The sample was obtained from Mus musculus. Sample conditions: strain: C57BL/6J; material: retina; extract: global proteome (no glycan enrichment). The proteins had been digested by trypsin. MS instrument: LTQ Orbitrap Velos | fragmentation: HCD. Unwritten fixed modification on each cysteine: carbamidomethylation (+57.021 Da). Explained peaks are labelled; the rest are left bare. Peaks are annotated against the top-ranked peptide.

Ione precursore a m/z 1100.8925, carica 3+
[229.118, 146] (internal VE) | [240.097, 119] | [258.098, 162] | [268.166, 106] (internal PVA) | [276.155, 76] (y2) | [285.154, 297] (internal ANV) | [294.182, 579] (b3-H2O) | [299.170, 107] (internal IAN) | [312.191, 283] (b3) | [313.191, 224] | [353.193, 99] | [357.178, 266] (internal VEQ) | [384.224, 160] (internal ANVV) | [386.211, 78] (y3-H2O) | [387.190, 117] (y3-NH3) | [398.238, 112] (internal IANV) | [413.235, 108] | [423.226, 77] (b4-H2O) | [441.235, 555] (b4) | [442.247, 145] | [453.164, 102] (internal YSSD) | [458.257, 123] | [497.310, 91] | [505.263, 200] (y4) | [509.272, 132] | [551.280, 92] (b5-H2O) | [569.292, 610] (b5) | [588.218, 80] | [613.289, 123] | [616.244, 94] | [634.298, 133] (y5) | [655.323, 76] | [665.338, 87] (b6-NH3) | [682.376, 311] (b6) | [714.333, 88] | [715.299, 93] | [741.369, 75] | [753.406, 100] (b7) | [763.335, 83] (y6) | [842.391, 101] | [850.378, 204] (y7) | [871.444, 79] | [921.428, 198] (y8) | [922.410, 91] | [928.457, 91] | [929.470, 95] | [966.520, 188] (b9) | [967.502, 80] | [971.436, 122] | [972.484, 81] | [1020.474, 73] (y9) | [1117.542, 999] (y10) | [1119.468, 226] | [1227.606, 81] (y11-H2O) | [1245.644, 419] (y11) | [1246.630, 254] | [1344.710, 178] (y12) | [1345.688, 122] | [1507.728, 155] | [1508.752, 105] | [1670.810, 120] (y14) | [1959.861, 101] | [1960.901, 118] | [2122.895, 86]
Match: [+26.0157]-VSVEQIANVVLYSSDYYVKPVASEETQEK
Conf.: 90%
Alternatives: none found
Mods: an acetaldehyde adduct on the N-terminus
Precursor mass error: +3.3 ppm
Share of listed intensity explained: 66%
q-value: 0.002
Protein match: S-arrestin (Sag, P20443)
Location: 240-268
Organism: Mus musculus